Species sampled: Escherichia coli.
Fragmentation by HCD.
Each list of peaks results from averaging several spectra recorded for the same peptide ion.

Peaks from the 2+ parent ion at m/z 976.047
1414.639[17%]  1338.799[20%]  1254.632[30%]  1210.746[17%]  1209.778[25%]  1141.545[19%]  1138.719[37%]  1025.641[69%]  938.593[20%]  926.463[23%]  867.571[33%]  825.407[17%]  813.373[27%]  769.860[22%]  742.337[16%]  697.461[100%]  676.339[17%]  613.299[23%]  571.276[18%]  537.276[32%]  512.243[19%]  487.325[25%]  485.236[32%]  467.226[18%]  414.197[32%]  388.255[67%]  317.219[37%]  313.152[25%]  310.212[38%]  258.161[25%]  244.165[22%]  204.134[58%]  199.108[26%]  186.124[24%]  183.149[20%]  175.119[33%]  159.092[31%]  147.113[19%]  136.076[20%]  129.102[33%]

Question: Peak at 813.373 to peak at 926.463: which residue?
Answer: Difference 113.090, in line with leucine or isoleucine (L/I) (residue mass 113.084).

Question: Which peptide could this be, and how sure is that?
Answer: TPSQAQEAISAGLPLVAIGK, 0.98

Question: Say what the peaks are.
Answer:
y_1+ 147.113
y_2+ 204.134
y_3+ 317.219
y_4+ 388.255
y_5+ 487.325
y_7+ 697.461
y_9+ 867.571
y_10+ 938.593
y_11+ 1025.641
y_12+ 1138.719
y_14+ 1338.799
b_2+ 199.108
b_4+ 414.197
b_5+ 485.236
b_6+ 613.299
b_7+ 742.337
b_8+ 813.373
b_9+ 926.463
b_12+ 1141.545
b_13+ 1254.632
y_1-H2O+ 129.102
y_2-H2O+ 186.124
b_5-H2O+ 467.226
internal PLV 310.212
internal PSQ 313.152
internal PSQAQ 512.243

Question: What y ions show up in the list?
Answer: y1, y2, y3, y4, y5, y7, y9, y10, y11, y12 and y14.

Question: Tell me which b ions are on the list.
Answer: b2, b4, b5, b6, b7, b8, b9, b12 and b13.

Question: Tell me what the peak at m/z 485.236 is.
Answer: m/z 485.236 is b_5+: the first 5 residues (TPSQA), charge 1+.

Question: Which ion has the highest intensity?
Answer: The ion y_7+ gives the peak at m/z 697.461; it corresponds to the last 7 residues (PLVAIGK), charge 1+.